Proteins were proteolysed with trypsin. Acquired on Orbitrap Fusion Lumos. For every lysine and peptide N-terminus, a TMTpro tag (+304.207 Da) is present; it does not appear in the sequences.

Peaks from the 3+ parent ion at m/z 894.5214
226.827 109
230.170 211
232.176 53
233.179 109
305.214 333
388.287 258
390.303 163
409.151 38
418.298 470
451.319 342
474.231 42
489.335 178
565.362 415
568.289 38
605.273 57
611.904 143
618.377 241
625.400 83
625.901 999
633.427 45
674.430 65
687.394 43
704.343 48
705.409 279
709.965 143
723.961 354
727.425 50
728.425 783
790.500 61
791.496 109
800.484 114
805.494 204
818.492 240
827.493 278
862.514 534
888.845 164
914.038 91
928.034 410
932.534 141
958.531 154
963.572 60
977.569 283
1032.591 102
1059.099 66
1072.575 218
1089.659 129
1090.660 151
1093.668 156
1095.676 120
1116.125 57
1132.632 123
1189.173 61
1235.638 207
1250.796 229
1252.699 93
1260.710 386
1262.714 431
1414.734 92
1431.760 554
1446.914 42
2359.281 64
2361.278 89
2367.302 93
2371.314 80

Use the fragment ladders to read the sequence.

With m/z 894.5214 and charge 3+, the precursor has a neutral mass of 2680.542 Da.

The y ladder begins at 19.018 (water plus a proton) and is read from the C-terminus:
y1 451.319: +432.301 = K(+304.21)
y2 565.362: +114.043 = N
y3 728.425: +163.063 = Y
y4 827.493: +99.068 = V
y5 958.531: +131.038 = M
y6 1072.575: +114.044 = N
y7 1235.638: +163.063 = Y
y9 1431.760: +196.122 = possibly P + V (order not shown)
From the final y ion to the whole peptide (MH+): 1249.79 = an unresolved gap

b ions, from the N-terminus, starting at a proton (1.007):
b1 418.298: +417.291 = L/I with the terminal +304.21
b2 489.335: +71.037 = A
b3 618.377: +129.042 = E
b4 705.409: +87.032 = S
b5 818.492: +113.083 = L/I
b6 1250.796: +432.304 = K(+304.21)
b8 1446.914: +196.118 = possibly P + V (order not shown)

Sequence with mass gaps: LAESLK[gap 196.118]YNMVYNK. L = Leu or Ile.

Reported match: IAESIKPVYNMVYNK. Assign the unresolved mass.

196.118 Da is PV, whose residues add up to 196.121.
Its calculated mass is 2680.544 Da, and the precursor gives 2680.542.

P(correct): 0.99
Annotation: 305.214 whole tag | 390.303 a1 | 409.151 internal YNM | 418.298 b1 | 451.319 y1 | 474.231 internal PVYN | 489.335 b2 | 565.362 y2 | 605.273 internal PVYNM | 618.377 b3 | 625.901 b6++ | 633.427 internal SIK | 674.430 b7++ | 687.394 b4-H2O | 704.343 internal PVYNMV | 705.409 b4 | 723.961 b8++ | 728.425 y3 | 790.500 a5 | 800.484 b5-H2O | 805.494 b9++ | 818.492 b5 | 827.493 y4 | 862.514 b10++ | 888.845 parent-NH3+++ | 928.034 b11++ | 932.534 y10++ | 958.531 y5 | 977.569 b12++ | 1032.591 y12++ | 1059.099 b13++ | 1072.575 y6 | 1116.125 b14++ | 1132.632 y14++ | 1235.638 y7 | 1250.796 b6 | 1414.734 y9-NH3 | 1431.760 y9 | 1446.914 b8